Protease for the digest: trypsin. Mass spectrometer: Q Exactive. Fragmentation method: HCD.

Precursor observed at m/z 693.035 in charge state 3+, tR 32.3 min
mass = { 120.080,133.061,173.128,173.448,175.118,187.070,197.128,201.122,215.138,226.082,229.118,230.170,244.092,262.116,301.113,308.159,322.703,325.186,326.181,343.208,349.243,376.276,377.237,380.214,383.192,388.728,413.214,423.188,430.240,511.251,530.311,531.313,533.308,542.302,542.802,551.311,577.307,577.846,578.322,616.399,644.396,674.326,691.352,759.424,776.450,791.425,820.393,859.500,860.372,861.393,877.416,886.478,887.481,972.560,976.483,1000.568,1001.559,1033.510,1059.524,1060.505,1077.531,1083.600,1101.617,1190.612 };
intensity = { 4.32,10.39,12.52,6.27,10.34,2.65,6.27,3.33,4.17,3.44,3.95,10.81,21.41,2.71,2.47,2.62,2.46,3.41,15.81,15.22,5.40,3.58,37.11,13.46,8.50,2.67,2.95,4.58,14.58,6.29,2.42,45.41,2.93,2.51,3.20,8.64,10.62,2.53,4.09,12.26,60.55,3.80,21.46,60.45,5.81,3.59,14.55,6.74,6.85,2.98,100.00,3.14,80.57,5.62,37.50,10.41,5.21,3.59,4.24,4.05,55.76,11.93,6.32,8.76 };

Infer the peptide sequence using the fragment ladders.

Neutral precursor mass: 2076.083 Da, from m/z 693.035 at charge 3+.

y series from the C-terminal end, starting value H2O + H+ (19.018):
y1 175.118: +156.100 = R
y3 343.208: +168.090 = a gap consistent with A + P
y4 430.240: +87.032 = S
y5 577.307: +147.067 = F
y6 691.352: +114.045 = N
y7 820.393: +129.041 = E
y8 877.416: +57.023 = G
y9 976.483: +99.067 = V
y10 1077.531: +101.048 = T
y11 1190.612: +113.081 = L/I
Last y -> MH+ (whole peptide): 886.48 = a stretch of undetermined residues

We read the b series from the N-terminus, starting from a proton (1.007):
b1 377.237: +376.230 = F with the terminal +229.16
b3 531.313: +154.076 = a gap consistent with G + P
b4 644.396: +113.083 = L/I
b5 759.424: +115.028 = D
b6 887.481: +128.057 = Q
b7 1000.568: +113.087 = L/I
b8 1101.617: +101.049 = T

So far the sequence reads (tmt)-F{154.076}LDQLTVGENFS{168.090}R, with masses in place of the unread parts. I and L are not distinguished.

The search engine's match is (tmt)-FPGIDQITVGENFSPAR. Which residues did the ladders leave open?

PG weighs 154.074, for the gap of 154.076.
PA weighs 168.090, for the gap of 168.090.
Calculated mass 2076.084 Da; observed 2076.083 Da.

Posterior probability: 0.99
Assigned peaks: y_1 +R (175.12), y_3 +PA (343.21), y_4 +S (430.24), y_5 +F (577.31), y_6 +N (691.35), y_7 +E (820.39), y_8 +G (877.42), y_9 +V (976.48), y_10 +T (1077.53), y_11 +I (1190.61), b_1 +(tmt)-F (377.24), b_3 +PG (531.31), b_4 +I (644.40), b_5 +D (759.42), b_6 +Q (887.48), b_7 +I (1000.57), b_8 +T (1101.62), y_3-NH3 (326.18), y_4-NH3 (413.21), y_6-NH3 (674.33), y_10-H2O (1059.52), y_10-NH3 (1060.51), b_8-H2O (1083.60), a_1 (349.24), a_4 (616.40), TV-CO internal (173.13), GE internal (187.07), IT-H2O internal (197.13), TV internal (201.12), IT internal (215.14), ID internal (229.12), DQ internal (244.09), NF internal (262.12), GEN internal (301.11), PGID internal (383.19), PGIDQ internal (511.25), immonium F (120.08), tag ion (230.17)